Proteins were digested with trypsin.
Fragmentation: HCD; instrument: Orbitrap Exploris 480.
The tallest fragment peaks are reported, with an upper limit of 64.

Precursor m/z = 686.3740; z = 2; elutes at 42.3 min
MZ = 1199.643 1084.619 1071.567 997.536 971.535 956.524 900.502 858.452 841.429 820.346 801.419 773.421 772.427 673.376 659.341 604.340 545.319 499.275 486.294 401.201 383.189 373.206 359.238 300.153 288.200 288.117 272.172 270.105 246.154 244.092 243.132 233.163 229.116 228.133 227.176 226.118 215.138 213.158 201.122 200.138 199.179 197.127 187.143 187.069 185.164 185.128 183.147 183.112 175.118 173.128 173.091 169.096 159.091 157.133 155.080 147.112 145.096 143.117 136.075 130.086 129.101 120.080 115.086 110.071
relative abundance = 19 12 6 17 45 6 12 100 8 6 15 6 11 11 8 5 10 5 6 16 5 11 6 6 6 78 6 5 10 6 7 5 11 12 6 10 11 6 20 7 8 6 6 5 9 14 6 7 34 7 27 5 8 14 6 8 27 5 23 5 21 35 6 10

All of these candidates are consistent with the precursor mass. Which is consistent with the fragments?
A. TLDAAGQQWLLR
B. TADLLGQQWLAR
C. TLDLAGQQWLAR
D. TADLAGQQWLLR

Chosen: B (TADLLGQQWLAR). Counting the matched b and y ions gives 6 for A, 12 for B, 7 for C and 9 for D.

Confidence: 0.99
What each peak is: a2 (145.096), b2-H2O (155.080), int LA-CO (157.133), imm W (159.091), b2 (173.091), y1 (175.118), int LA (185.128), int AD (187.069), int LL-CO (199.179), int DL-CO (201.122), int LL (227.176), int DL (229.116), y2 (246.154), b3-H2O (270.105), b3 (288.117), int ADL (300.153), y3 (359.238), a4 (373.206), b4-H2O (383.189), b4 (401.201), y4 (545.319), y5 (673.376), y7-NH3 (841.429), y7 (858.452), y8 (971.535), y9 (1084.619), y10 (1199.643)